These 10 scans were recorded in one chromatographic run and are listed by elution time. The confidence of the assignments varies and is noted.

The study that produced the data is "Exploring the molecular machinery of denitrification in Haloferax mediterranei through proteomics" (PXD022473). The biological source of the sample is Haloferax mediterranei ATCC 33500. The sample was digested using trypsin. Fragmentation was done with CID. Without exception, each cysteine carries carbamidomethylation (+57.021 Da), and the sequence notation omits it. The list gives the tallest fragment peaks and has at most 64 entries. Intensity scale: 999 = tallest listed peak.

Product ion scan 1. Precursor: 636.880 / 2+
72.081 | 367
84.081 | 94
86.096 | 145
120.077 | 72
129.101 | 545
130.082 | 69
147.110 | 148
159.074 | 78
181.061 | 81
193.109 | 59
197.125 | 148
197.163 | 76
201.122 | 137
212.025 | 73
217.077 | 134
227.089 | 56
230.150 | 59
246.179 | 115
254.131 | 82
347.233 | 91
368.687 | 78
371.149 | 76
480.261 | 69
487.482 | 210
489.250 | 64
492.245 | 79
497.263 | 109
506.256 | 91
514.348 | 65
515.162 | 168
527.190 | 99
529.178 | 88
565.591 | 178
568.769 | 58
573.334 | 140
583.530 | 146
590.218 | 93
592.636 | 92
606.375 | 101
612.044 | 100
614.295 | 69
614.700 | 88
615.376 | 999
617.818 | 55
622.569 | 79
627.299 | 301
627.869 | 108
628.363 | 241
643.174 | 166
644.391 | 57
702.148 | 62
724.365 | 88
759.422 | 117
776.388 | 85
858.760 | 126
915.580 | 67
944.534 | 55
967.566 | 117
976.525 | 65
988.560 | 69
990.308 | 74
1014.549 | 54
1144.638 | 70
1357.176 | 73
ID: KITK[Carbamyl]DTPVTVK
Probability: 40%
Also possible: K[Carbamyl]ITKDTPVTVK (prob. 30%)
Annotation (top candidate):
72.08 → Imm-V
84.08 → Imm-K-NH3
86.10 → Imm-L/I
129.10 → y1-H2O
147.11 → y1
246.18 → y2
347.23 → y3
627.87 → prec-H2O(2+)
628.36 → prec-NH3(2+)
644.39 → y6
759.42 → y7
1014.55 → y9-NH3
1144.64 → y10

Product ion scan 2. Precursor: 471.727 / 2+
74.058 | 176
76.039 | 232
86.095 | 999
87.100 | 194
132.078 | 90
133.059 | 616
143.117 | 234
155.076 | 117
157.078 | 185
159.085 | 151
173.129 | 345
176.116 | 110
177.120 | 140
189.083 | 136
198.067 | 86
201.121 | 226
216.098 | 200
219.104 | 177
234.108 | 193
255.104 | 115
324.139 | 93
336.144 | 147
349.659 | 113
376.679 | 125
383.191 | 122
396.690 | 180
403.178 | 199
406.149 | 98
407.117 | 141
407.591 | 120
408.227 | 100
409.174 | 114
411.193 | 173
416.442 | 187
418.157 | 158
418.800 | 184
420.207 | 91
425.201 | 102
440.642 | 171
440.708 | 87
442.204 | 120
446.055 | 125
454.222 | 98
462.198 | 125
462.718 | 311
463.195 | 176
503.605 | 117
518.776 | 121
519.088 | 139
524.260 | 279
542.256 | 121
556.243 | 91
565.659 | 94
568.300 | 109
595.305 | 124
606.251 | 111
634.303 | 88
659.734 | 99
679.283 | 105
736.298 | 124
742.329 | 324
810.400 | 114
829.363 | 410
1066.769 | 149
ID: LSWHAGGTGG
Probability: 99%
Elemental formula: C41H59N13O13 | Monoisotopic mass: 941.4355 Da | Share of listed intensity explained: 44% | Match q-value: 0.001
Annotation:
76.04 → y1
86.10 → Imm-L/I
133.06 → y2
173.13 → a2
201.12 → b2
216.10 → y3-H2O
234.11 → y3
396.69 → b8-H2O(2+)
425.20 → b9-H2O(2+)
462.72 → prec-H2O(2+)
524.26 → b4
556.24 → y7
595.31 → b5
634.30 → b6-H2O
742.33 → y8
810.40 → b8
829.36 → y9

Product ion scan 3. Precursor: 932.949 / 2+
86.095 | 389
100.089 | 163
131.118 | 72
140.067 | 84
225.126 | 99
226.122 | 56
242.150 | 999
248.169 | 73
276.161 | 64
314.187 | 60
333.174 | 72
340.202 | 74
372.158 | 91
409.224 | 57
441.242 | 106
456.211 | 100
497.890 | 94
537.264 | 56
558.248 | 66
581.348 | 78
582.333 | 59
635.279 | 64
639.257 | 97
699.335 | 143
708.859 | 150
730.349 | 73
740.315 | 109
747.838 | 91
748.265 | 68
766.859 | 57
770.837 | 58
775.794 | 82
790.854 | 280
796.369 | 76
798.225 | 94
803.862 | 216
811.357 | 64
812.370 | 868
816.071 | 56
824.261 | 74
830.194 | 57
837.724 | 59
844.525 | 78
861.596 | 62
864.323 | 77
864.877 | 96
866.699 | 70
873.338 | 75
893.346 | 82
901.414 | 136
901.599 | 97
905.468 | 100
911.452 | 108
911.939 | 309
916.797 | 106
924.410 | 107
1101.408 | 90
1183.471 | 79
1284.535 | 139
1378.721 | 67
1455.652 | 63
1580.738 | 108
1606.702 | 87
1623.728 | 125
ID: IQPAK[Carbamyl]TWDAADYEGEK
Probability: 90%
Elemental formula: C82H121N21O29 | Monoisotopic mass: 1863.8639 Da | Share of listed intensity explained: 47% | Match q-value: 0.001
Annotation:
86.10 → Imm-L/I
225.13 → b2-NH3
226.12 → int. QP
242.15 → b2
276.16 → y2
333.17 → y3
340.20 → int. PAK[Carbamyl]
581.35 → b5
740.32 → y6
766.86 → b13(2+)
803.86 → y14-NH3(2+)
811.36 → y7
812.37 → y14(2+)
924.41 → prec-NH3(2+)
1183.47 → y10
1284.54 → y11
1455.65 → y12
1606.70 → y14-NH3
1623.73 → y14

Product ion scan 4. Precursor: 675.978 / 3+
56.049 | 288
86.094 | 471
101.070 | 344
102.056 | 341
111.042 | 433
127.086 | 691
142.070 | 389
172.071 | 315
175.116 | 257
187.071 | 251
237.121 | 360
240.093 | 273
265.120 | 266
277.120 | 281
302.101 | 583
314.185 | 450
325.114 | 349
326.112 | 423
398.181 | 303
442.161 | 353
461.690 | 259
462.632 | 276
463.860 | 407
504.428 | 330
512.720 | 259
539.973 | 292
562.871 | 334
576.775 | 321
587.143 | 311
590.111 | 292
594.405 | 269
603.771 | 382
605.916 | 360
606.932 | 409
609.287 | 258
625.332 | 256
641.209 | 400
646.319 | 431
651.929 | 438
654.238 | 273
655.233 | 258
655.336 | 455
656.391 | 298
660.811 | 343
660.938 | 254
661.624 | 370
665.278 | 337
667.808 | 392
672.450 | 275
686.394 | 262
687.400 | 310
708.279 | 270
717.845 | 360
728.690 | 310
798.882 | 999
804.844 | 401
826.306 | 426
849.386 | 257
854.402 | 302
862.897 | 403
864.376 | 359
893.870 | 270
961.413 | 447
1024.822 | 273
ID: NGEQYNLHIGQCIYCR isolated at M+1
Probability: 40%
Annotation:
86.09 → Imm-L/I
101.07 → Imm-Q
102.06 → Imm-E
172.07 → b2
175.12 → y1
603.77 → y9(2+)
798.88 → y12(2+)
854.40 → y13-NH3(2+)
862.90 → y13(2+)

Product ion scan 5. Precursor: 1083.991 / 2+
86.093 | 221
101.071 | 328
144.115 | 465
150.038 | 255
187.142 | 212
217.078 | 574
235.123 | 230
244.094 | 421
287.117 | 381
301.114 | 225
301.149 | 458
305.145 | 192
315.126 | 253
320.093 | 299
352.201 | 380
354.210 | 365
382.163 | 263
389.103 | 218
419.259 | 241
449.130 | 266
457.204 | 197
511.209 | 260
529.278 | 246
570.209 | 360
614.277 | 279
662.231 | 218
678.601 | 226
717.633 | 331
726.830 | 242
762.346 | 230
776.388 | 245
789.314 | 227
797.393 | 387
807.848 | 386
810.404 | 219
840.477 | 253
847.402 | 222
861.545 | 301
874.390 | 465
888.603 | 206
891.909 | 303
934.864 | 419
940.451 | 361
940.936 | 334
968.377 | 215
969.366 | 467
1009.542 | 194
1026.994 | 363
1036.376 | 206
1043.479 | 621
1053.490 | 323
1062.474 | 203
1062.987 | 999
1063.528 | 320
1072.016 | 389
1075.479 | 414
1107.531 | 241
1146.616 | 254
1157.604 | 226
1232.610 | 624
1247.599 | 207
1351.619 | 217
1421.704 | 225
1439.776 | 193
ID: ESAQDGM[Oxidation]SIELHPGAK[Carbamyl]AYFG
Probability: 40%
Annotation:
86.09 → Imm-L/I
101.07 → Imm-Q
217.08 → b2
457.20 → y4
570.21 → b6-H2O
940.45 → y17(2+)
1075.48 → prec-NH3(2+)
1232.61 → y11

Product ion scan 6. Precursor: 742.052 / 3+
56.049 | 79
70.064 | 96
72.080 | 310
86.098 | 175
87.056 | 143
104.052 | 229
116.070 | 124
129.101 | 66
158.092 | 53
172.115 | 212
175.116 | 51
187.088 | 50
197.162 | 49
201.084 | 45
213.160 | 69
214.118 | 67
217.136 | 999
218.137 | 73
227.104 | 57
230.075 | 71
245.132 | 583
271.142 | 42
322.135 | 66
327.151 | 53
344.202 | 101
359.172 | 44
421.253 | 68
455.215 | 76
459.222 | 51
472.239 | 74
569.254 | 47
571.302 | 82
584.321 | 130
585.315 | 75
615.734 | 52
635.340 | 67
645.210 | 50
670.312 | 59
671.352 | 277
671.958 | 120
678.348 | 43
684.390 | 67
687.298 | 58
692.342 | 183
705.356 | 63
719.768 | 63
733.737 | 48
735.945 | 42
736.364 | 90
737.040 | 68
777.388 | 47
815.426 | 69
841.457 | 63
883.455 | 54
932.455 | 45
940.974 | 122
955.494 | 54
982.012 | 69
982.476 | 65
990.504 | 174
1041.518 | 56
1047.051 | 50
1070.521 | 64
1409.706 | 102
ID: MLVDDKLPELDNVASYVFR
Probability: 99%
Elemental formula: C100H158N24O31S | Monoisotopic mass: 2223.1246 Da | Share of listed intensity explained: 74% | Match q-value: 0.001
Annotation:
70.06 → Imm-P
72.08 → Imm-V
86.10 → Imm-L/I
87.06 → Imm-N
104.05 → Imm-M
158.09 → y1-NH3
175.12 → y1
213.16 → int. LV
214.12 → int. NV
217.14 → a2
218.14 → a2+i
227.10 → int. PE
230.08 → int. DN
245.13 → b2
344.20 → b3
421.25 → y3
455.22 → int. PELD
459.22 → b4
472.24 → int. DDKL
569.25 → int. PELDN
584.32 → y4
671.35 → y5
692.34 → b12(2+)
705.36 → y12(2+)
736.36 → prec-NH3(3+)
777.39 → b14(2+)
815.43 → b7
841.46 → y7
883.46 → y15(2+)
932.46 → y16-NH3(2+)
940.97 → y16(2+)
955.49 → y8
982.01 → y17-NH3(2+)
990.50 → y17(2+)
1041.52 → b9
1047.05 → y18(2+)
1070.52 → y9
1409.71 → y12

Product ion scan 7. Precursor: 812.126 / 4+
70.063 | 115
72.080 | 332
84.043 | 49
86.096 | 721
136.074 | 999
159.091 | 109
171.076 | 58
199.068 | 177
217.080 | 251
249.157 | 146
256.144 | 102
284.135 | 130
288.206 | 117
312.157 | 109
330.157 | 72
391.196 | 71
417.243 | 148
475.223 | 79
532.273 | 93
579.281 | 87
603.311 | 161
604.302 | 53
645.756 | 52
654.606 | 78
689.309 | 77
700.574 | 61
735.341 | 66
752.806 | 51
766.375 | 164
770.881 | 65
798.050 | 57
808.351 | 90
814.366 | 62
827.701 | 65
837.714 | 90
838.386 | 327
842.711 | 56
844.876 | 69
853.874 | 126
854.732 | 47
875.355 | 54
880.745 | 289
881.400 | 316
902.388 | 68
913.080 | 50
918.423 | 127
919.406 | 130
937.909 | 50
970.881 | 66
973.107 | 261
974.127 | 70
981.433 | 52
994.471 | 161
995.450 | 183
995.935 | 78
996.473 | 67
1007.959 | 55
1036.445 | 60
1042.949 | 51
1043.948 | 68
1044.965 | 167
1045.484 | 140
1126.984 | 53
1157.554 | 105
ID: ESLYNQANQIAHDEAPWVYLDYADELR, carrying a sodium ion in place of a proton (+21.982 Da) at an undetermined site
Probability: 90%
Annotation:
70.06 → Imm-P
72.08 → Imm-V
86.10 → Imm-L/I
136.07 → Imm-Y
159.09 → Imm-W
199.07 → b2-H2O
217.08 → b2
288.21 → y2
312.16 → b3-H2O
391.20 → int. LYN
417.24 → y3
475.22 → b4-H2O
532.27 → y4
579.28 → y9(2+)
603.31 → y5
735.34 → b6
766.38 → y6
837.71 → y21(3+)
844.88 → b15-H2O(2+)
853.87 → b15(2+)
881.40 → y7
902.39 → b16(2+)
918.42 → y23(3+)
994.47 → y8
995.45 → b17(2+)
1036.45 → b18-NH3(2+)
1042.95 → y17(2+)
1044.97 → b18(2+)
1157.55 → y9

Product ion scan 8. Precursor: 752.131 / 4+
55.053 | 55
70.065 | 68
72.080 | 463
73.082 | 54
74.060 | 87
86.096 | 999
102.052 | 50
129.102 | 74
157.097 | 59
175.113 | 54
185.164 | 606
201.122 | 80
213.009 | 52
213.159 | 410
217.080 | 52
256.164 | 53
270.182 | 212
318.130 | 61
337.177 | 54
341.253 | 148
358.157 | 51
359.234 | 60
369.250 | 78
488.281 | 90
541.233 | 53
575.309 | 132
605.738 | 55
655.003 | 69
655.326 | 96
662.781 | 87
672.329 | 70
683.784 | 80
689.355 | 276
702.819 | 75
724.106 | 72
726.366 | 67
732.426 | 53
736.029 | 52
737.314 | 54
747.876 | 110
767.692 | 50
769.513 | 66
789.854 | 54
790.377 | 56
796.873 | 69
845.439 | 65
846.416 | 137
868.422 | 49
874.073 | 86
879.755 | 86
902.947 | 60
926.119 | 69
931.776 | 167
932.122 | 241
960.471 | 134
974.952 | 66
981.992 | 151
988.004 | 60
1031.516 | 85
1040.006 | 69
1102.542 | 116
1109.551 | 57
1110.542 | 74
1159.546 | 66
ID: IVGVTTDELDPITADIIVAADGVNSELAR and a calcium ion in place of two protons (+37.947 Da), position not fixed by the fragments
Probability: 40%
Annotation:
70.07 → Imm-P
72.08 → Imm-V
73.08 → Imm-V+i
74.06 → Imm-T
86.10 → Imm-L/I
129.10 → int. VG-CO
157.10 → int. VG
185.16 → a2
201.12 → int. VT
213.16 → b2
217.08 → int. TD
256.16 → int. VGV
270.18 → b3
318.13 → int. TTD
341.25 → a4
358.16 → int. DEL
359.23 → y3
369.25 → b4
488.28 → y4
575.31 → y5
672.33 → y6-NH3
689.36 → y6
747.88 → prec-NH3(4+)
845.44 → y8
868.42 → y17-NH3(2+)
960.47 → y9
981.99 → y19(2+)
1031.52 → y10
1102.54 → y11

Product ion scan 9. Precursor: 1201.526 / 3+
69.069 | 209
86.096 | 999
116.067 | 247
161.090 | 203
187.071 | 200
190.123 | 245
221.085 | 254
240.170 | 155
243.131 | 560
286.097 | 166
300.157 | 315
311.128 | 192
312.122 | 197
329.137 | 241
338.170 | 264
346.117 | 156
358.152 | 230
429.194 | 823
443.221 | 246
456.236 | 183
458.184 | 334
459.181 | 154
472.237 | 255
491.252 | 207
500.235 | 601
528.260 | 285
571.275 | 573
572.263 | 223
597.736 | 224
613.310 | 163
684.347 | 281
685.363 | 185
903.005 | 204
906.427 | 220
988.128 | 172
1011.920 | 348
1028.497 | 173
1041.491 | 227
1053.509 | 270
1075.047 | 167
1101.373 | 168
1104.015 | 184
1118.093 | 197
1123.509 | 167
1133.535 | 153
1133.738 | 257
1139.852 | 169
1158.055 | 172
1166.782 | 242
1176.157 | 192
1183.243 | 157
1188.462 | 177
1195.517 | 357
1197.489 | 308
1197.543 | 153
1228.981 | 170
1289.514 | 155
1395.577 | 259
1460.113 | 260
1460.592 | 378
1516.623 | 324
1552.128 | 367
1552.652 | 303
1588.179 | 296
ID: ADIEAAIEDVEAVLEDDDASTDELEDVTEDLSK + a calcium ion in place of two protons (+37.947 Da) (site open)
Probability: 40%
Annotation:
86.10 → Imm-L/I
187.07 → b2
300.16 → b3
338.17 → y6-NH3(2+)
429.19 → b4
472.24 → a5
500.24 → b5
571.28 → b6
684.35 → b7
906.43 → y8
1195.52 → prec-H2O(3+)
1395.58 → y25(2+)
1460.11 → y26(2+)
1516.62 → y27(2+)

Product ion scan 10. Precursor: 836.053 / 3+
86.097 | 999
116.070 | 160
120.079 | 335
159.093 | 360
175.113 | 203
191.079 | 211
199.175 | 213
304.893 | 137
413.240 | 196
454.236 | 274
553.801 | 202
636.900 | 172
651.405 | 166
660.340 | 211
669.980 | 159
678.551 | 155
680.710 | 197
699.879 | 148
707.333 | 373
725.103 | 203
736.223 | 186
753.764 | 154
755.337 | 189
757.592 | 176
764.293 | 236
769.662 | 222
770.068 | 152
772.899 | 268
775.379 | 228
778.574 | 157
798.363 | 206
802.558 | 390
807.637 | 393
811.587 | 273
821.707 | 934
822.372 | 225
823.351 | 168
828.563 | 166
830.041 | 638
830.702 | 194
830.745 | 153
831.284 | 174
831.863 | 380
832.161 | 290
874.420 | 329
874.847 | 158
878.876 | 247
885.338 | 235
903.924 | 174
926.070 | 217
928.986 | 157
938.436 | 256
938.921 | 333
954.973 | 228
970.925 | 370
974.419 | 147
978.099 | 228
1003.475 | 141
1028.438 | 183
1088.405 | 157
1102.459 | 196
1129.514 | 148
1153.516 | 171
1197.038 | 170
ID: ISWDEALTEIAEHVVDEVEAGR with a calcium ion in place of two protons (+37.947 Da); the site is not settled
Probability: 35%
Annotation:
86.10 → Imm-L/I
159.09 → Imm-W
660.34 → y6
830.04 → prec-H2O(3+)
874.42 → y8
938.44 → y17(2+)
1153.52 → y20(2+)
1197.04 → y21(2+)